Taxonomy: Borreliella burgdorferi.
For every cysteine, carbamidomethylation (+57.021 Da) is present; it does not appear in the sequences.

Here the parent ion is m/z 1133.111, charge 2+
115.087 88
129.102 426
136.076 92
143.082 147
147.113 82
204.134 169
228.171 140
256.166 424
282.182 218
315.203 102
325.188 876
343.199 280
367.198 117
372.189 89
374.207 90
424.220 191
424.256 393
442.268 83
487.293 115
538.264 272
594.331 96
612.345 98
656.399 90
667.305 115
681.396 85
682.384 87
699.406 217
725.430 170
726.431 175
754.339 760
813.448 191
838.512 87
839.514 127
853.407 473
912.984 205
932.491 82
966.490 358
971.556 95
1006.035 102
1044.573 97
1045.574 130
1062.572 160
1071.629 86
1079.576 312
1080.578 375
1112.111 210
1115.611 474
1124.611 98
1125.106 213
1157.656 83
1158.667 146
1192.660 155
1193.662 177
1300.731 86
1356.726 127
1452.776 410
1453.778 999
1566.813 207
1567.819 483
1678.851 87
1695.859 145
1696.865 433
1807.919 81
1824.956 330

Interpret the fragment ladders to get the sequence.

Charge 2+ and m/z 1133.111 put the neutral mass of the precursor at 2264.207 Da.

y ladder (C-terminus first), start = water + proton (19.018):
y1 147.113: +128.095 = K
y2 204.134: +57.021 = G
y3 367.198: +163.064 = Y
y4 424.220: +57.022 = G
y5 538.264: +114.044 = N
y6 667.305: +129.041 = E
y7 754.339: +87.034 = S
y8 853.407: +99.068 = V
y9 966.490: +113.083 = L/I
y10 1079.576: +113.086 = L/I
y11 1192.660: +113.084 = L/I
y13 1452.776: +260.116 = a gap consistent with L/I + M(+15.99), or P + Y
y14 1567.819: +115.043 = perhaps D
y15 1696.865: +129.046 = E
y16 1824.956: +128.091 = K
How far from the last y ion to MH+? 440.26 = a gap of unknown composition

What the steps support is <440.26>KE<115.043><260.116>LLLVSENGYGK; they leave the rest open. I and L are not distinguished.

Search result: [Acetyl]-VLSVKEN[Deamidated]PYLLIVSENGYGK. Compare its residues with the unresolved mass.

[Acetyl]-VLSV weighs 440.263, for the gap of 440.26.
N[Deamidated] weighs 115.027, for the gap of 115.043.
PY weighs 260.116, for the gap of 260.116.
Its calculated mass is 2264.194 Da, and the precursor gives 2264.207.

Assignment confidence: 90%
Peaks accounted for: 147.113 [y_1], 204.134 [y_2], 367.198 [y_3], 424.220 [y_4], 538.264 [y_5], 667.305 [y_6], 754.339 [y_7], 853.407 [y_8], 966.490 [y_9], 1079.576 [y_10], 1192.660 [y_11], 1452.776 [y_13], 1567.819 [y_14], 1696.865 [y_15], 1824.956 [y_16], 912.984 [y_16^2+], 1006.035 [y_18^2+], 1062.572 [y_19^2+], 129.102 [y_1-H2O], 1678.851 [y_15-H2O], 1807.919 [y_16-NH3], 228.171 [internal VK], 315.203 [internal SVK], 374.207 [internal PYL], 487.293 [internal PYLL], 136.076 [Y immonium], 1080.578 [y_10 isotope], 1193.662 [y_11 isotope]